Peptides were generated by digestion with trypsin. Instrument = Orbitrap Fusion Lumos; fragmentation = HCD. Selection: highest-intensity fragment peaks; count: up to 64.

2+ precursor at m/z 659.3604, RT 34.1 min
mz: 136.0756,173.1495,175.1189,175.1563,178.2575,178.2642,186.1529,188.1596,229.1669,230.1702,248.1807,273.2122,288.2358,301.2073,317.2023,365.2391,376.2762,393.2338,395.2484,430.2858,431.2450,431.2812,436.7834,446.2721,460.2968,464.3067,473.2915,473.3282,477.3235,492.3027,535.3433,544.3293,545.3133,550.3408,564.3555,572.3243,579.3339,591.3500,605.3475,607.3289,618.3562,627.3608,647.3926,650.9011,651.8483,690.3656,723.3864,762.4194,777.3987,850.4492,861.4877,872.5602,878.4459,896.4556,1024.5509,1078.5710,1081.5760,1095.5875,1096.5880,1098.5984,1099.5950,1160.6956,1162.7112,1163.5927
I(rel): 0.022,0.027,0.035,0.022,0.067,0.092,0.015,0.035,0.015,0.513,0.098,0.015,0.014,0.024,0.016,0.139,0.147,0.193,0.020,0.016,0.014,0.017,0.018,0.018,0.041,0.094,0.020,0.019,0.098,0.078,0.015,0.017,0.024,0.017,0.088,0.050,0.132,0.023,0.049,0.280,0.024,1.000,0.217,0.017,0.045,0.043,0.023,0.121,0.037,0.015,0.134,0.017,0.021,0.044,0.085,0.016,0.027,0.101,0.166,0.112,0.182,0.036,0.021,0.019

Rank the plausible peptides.
[TMT6plex]-YVDM[Oxidation]STK[TMT6plex] (confident, 99%)

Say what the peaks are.
imm Y 136.0756
whole tag 230.1702
a1 365.2391
y1 376.2762
b1 393.2338
y2-NH3 460.2968
a2 464.3067
y2 477.3235
b2 492.3027
y3 564.3555
a3 579.3339
b3 607.3289
prec-CH4SO++ 627.3608
y4-CH4SO 647.3926
b4-CH4SO 690.3656
y5-CH4SO 762.4194
b5-CH4SO 777.3987
y6-CH4SO 861.4877
b6-CH4SO 878.4459